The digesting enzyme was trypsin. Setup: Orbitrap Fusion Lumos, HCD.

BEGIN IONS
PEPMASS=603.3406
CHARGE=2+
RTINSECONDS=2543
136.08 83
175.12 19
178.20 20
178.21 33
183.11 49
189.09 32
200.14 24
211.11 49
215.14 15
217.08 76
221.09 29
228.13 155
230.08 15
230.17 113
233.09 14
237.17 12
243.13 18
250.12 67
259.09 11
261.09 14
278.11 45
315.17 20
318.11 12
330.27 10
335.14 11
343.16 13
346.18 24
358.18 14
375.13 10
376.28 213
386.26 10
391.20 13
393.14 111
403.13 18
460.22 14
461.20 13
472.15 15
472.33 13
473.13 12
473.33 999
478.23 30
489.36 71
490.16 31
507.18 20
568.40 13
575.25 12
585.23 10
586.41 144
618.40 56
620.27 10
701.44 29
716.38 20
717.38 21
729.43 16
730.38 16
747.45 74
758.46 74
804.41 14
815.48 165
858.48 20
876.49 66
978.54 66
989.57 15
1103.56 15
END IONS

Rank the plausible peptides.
{"INYGGDIPK(+229.16)": 0.99}

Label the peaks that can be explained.
136.08 (imm Y); 200.14 (a2); 211.11 (b2-NH3); 221.09 (internal-YG); 228.13 (b2); 230.08 (internal-GGD); 230.17 (whole tag); 250.12 (internal-NY-CO); 278.11 (internal-NY); 335.14 (internal-NYG); 343.16 (internal-GGDI); 376.28 (y1); 391.20 (b3); 393.14 (internal-YGGD); 473.33 (y2); 568.40 (y3-H2O); 586.41 (y3); 620.27 (b6); 701.44 (y4); 758.46 (y5); 815.48 (y6); 978.54 (y7)

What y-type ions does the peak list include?
y1, y2, y3, y4, y5, y6 and y7.